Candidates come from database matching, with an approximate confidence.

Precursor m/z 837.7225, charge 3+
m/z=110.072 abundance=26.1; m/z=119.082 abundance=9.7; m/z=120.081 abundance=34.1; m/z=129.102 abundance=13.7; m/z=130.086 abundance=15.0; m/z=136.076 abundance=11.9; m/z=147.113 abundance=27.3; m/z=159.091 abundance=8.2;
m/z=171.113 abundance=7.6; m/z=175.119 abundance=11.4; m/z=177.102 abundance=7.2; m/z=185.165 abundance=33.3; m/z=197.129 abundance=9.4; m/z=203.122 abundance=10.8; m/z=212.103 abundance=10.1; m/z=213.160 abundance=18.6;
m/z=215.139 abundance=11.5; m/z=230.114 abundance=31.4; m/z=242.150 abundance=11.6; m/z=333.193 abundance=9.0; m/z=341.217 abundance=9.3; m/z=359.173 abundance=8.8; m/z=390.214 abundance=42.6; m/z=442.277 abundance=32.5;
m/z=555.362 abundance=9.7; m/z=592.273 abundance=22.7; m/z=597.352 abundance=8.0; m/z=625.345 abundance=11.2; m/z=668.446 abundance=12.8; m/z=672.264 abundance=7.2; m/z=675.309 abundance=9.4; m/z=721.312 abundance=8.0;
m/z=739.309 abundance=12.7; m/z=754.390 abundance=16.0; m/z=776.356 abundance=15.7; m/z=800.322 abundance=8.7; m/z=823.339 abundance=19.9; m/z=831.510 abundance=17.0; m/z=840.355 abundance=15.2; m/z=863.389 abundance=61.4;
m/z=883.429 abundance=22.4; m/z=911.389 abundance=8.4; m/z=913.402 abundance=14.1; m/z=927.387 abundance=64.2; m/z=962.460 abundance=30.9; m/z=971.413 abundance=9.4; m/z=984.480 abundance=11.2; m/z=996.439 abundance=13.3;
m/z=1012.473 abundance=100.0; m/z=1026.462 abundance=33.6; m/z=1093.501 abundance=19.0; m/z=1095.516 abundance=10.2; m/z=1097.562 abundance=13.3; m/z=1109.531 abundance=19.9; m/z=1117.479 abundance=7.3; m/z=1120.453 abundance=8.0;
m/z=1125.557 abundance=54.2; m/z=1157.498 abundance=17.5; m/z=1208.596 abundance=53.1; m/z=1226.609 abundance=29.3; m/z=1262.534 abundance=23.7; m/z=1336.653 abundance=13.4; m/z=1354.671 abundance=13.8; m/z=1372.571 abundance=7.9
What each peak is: 147.11 y1 | 333.19 y2 | 390.21 y3 | 592.27 y5 | 739.31 y6 | 840.36 y7 | 927.39 y8 | 1026.46 y9 | 1157.50 y10 | 213.16 b2 | 341.22 b3 | 625.35 b5 | 754.39 b6 | 883.43 b7 | 1012.47 b8 | 1125.56 b9 | 1226.61 b10 | 1354.67 b11 | 129.10 y1-H2O | 130.09 y1-NH3 | 675.31 y6-CH4SO | 776.36 y7-CH4SO | 863.39 y8-CH4SO | 962.46 y9-CH4SO | 1093.50 y10-CH4SO | 1208.60 b10-H2O | 1336.65 b11-H2O | 185.17 a2 | 597.35 a5 | 984.48 a8 | 1097.56 a9 | 197.13 int LT-H2O | 212.10 int TQ-H2O | 215.14 int LT | 230.11 int TQ | 242.15 int LQ | 359.17 int QMV | 110.07 imm H | 120.08 imm F | 159.09 imm W
Rank 1: VLQFHEEELTQMVSTM(ox)SDGWK (confidence 0.99)
Calculated mass: 2510.1458 Da
Residues whose order the peaks leave open: V1-L2, F4-H5, S17-D18

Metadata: Species listed for the study: Spodoptera frugiperda and Trichoplusia ni. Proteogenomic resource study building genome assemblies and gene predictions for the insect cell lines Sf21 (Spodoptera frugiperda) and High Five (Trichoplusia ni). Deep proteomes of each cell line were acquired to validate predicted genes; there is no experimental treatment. Experimental condition: strain: Sf21; material: cells; extract: tryptic peptides, high pH reversed-phase prefractionated; method: MaxQuant Andromeda peak list, HCD FTMS. Protease: trypsin. The peak lists were processed by MaxQuant, which moves fragments of known charge to their 1+ m/z.